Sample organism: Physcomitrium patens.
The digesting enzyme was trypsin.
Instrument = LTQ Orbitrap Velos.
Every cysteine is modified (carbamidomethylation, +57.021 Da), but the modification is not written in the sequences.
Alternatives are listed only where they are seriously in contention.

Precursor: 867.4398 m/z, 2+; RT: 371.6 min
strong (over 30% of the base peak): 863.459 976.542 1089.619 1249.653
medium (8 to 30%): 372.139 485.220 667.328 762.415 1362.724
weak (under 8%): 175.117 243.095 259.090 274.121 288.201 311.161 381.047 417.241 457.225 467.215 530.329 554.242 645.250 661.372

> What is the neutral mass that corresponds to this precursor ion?
1732.865 Da, obtained as 2 × (m/z − 1.00728).

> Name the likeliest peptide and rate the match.
(ac)-AEEICLLTTMLEIR (prob. 90%)

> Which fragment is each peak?
175.117 y1
243.095 b2
259.090 internal-EE
274.121 internal-IC
288.201 y2
372.139 b3
417.241 y3
457.225 a4
467.215 b4-H2O
485.220 b4
530.329 y4
645.250 b5
661.372 y5
762.415 y6
863.459 y7
976.542 y8
1089.619 y9
1249.653 y10

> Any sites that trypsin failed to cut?
Missed sites: 0.

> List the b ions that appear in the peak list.
b2, b3, b4 and b5.

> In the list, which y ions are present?
y1, y2, y3, y4, y5, y6, y7, y8, y9 and y10.

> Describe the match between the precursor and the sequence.
That is an error of -5.1 ppm, since the calculated m/z is 867.4442.